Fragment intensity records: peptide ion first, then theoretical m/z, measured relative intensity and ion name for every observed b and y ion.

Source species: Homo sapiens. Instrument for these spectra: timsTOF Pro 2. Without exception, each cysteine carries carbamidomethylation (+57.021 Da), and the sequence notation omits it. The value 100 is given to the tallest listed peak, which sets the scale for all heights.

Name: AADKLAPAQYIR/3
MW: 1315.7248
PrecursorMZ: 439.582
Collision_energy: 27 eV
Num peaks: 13
258.108 44 b_3
288.203 71 y_2
386.203 48 b_4
451.266 30 y_3
499.287 46 b_5
570.325 78 b_6
579.325 58 y_4
650.362 100 y_5
667.377 58 b_7
738.414 58 b_8
747.415 67 y_6
818.452 57 y_7
931.536 28 y_8

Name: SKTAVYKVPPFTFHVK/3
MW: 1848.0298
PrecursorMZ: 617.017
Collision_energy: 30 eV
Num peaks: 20
317.182 43 b_3
383.240 8 y_3
389.727 61 b_7^2
438.242 100 y_7^2
439.261 61 b_8^2
486.769 85 y_8^2
487.287 35 b_5
487.787 27 b_9^2
631.356 8 y_5
650.351 33 b_6
660.372 43 b_12^2
778.425 24 y_6
778.446 18 b_7
817.459 8 y_14^2
875.477 34 y_7
877.514 52 b_8
972.530 75 y_8
974.567 10 b_9
1071.599 9 y_9
1199.693 39 y_10

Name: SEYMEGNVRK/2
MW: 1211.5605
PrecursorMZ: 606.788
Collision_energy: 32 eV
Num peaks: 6
380.145 21 b_3
511.186 65 b_4
573.347 88 y_5
702.389 100 y_6
833.430 88 y_7
996.493 37 y_8

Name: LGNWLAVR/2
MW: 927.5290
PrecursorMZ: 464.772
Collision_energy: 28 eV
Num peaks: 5
345.224 100 y_3
458.309 26 y_4
644.388 17 y_5
758.431 18 y_6
815.452 32 y_7

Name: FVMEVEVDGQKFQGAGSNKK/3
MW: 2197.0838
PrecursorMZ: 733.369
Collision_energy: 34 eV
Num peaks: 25
247.144 32 b_2
378.185 26 b_3
468.749 40 y_9^2
476.283 10 y_4
507.227 51 b_4
532.796 57 y_10^2
533.304 91 y_5
606.296 23 b_5
625.336 39 y_12^2
661.363 18 y_7
682.849 100 y_13^2
732.384 64 y_14^2
735.338 71 b_6
769.371 9 b_13^2
789.421 10 y_8
796.905 57 y_15^2
797.882 23 b_14^2
846.439 22 y_16^2
910.961 41 y_17^2
936.490 21 y_9
949.434 19 b_8
976.481 55 y_18^2
1026.496 49 b_19^2
1064.585 26 y_10
1192.643 10 y_11

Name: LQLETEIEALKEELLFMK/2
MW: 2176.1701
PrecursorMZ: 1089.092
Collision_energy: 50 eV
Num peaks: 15
242.150 46 b_2
355.234 41 b_3
425.222 71 y_3
484.277 40 b_4
538.306 100 y_4
585.324 12 b_5
714.367 55 b_6
780.432 35 y_6
956.494 26 b_8
1027.531 35 b_9
1150.654 15 y_9
1221.691 17 y_10
1350.734 29 y_11
1397.752 48 b_12
1693.908 15 y_14

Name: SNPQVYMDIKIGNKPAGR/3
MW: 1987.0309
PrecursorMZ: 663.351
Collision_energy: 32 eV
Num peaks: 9
400.230 22 y_4
527.330 53 y_10^2
584.844 73 y_11^2
642.368 24 y_6
699.390 45 y_7
731.895 100 y_13^2
781.430 20 y_14^2
893.985 55 y_16^2
1053.653 51 y_10

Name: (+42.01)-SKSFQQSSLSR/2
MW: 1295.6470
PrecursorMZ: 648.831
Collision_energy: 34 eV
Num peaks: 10
258.145 72 b_2
345.177 22 b_3
462.267 54 y_4
492.245 73 b_4
549.299 58 y_5
677.358 50 y_6
805.416 37 y_7
835.394 22 b_7
952.485 51 y_8
1039.517 100 y_9

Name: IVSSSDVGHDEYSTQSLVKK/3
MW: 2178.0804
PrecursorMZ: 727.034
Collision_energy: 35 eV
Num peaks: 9
374.276 27 y_3
574.392 27 y_5
746.376 29 y_13^2
795.910 55 y_14^2
890.531 14 y_8
896.939 30 y_16^2
983.971 100 y_18^2
1033.505 58 y_19^2
1491.744 30 y_13